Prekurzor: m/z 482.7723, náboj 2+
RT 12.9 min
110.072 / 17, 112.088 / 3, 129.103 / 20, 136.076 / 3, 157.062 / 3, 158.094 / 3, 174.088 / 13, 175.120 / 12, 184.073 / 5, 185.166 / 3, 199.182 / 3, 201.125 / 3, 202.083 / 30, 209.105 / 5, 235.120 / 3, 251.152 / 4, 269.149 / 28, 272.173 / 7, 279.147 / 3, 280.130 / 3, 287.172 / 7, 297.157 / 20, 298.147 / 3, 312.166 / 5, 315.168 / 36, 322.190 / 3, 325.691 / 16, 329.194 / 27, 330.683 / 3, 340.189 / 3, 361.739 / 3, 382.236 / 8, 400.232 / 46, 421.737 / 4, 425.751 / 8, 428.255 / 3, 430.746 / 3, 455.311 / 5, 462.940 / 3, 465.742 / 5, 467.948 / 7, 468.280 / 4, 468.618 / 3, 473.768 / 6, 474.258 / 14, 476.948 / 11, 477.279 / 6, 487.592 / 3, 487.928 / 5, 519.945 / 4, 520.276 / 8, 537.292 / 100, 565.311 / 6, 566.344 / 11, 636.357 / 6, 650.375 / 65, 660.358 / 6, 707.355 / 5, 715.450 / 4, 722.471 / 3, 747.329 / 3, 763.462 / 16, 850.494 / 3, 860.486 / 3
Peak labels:
ion	m/z
y(1)	175.120
y(3)	329.194
y(4)	400.232
y(5)	537.292
y(5)(2+)	269.149
y(6)	650.375
y(6)(2+)	325.691
y(7)	763.462
y(7)(2+)	382.236
y(8)	850.494
y(8)(2+)	425.751
b(2)	202.083
b(3)	315.168
b(4)	428.255
b(5)	565.311
y(1)-NH3	158.094
y(3)-NH3	312.166
b(2)-H2O	184.073
b(3)-H2O	297.157
a(2)	174.088
a(3)	287.172
prec-H2O(2+)	473.768
prec-NH3(2+)	474.258
internal-SI	201.125
internal-HA	209.105
internal-IH	251.152
internal-IHA	322.190
imm. H	110.072
imm. R-NH3	112.088
Shortlist:
#1 NSIIHAPGR [99%]
Mass error: +5.2 ppm; Bond coverage: 7 of 8; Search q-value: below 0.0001; Observed mass: 963.530 Da; Residues the ladder does not order: P7-G8

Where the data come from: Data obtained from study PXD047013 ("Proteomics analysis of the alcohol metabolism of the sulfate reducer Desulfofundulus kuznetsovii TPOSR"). Derived from Desulfofundulus sp. TPOSR. Conditions of this sample: strain: TPOSR (DSM 110707); genome: GCF_011393055.1; material: cells; treatment: lactate (20 mM) as electron donor; time: mid-exponential phase. Peptides were generated by digestion with trypsin. The spectra come from Orbitrap Exploris 480, and fragmentation was by HCD.